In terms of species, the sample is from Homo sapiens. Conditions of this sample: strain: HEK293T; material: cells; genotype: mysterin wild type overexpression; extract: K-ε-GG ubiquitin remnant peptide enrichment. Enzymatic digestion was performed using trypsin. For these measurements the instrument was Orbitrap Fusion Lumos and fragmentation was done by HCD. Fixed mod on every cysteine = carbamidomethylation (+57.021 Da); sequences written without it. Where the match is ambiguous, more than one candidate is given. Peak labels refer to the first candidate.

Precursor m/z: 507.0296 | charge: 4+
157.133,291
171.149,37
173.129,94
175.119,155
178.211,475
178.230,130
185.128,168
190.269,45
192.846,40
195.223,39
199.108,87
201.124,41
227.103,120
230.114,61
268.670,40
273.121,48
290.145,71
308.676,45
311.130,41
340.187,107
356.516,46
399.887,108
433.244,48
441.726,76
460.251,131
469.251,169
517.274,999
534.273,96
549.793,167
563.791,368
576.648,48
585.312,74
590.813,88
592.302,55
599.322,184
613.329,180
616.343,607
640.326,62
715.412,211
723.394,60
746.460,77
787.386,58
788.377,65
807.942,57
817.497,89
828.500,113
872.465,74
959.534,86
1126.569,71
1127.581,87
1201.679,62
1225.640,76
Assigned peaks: 175.119 y1, 290.145 y2, 460.251 y4, 517.274 y5, 616.343 y6, 308.676 y6++, 715.412 y7, 828.500 y8, 959.534 y9, 1201.679 y10, 807.942 y13++, 872.465 y14++, 185.128 b2, 273.121 y2-NH3, 599.322 y6-NH3, 157.133 a2, 199.108 int. PE-CO, 227.103 int. PE, 340.187 int. PEL
Sequence: IAPELYHK[+114.0429]MLVVGGIDR, probability 0.99
Formula: C91H149N25O25S; Cleavages seen: 12 of 16; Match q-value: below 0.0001; From protein: Lysine--tRNA ligase (KARS1, Q15046); Organism: Homo sapiens; Neutral mass: 2024.089 Da; Order not shown by the fragments: I1-A2, L5-H7, G14-I15